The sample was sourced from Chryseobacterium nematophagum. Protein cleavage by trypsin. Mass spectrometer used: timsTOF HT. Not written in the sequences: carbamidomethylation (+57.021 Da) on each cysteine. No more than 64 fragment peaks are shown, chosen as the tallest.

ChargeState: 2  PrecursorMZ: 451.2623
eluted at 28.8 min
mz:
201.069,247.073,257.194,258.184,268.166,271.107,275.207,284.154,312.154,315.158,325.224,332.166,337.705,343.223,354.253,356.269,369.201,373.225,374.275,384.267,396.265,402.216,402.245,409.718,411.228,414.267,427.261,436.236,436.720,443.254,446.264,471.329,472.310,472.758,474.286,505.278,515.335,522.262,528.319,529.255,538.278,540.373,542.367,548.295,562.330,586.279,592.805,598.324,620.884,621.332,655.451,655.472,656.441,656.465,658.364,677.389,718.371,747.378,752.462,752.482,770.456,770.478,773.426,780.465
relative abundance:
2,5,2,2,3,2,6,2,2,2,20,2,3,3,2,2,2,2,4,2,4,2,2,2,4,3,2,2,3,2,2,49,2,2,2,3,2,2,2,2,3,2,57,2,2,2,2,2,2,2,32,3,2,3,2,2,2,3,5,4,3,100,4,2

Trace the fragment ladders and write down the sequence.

The precursor at m/z 451.2623, charge 2+, has a neutral mass of 900.510 Da.

From the C-terminus, the y series, with water plus one proton (19.018) as its origin:
y2 275.207: +256.189 = perhaps K + K
y3 374.275: +99.068 = V
y4 471.329: +97.054 = P
y5 542.367: +71.038 = A
y6 655.451: +113.084 = L/I
y7 770.478: +115.027 = D
From the final y ion to the full peptide (MH+): 131.04 = M

Combined: MDLAPV(256.189 Da). These steps give only the mass of each gap. Each L may be isoleucine.

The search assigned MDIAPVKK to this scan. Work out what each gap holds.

- KK: calculated 256.190, observed 256.189
The whole peptide comes to 900.510 Da, against 900.510 measured.

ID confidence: 99%
Identified fragments: 247.073 b2; 258.184 y2-NH3; 268.166 int APV; 275.207 y2; 325.224 int PVK; 332.166 a3; 369.201 b7-H2O++; 374.275 y3; 471.329 y4; 542.367 y5; 655.451 y6; 752.462 y7-H2O; 770.478 y7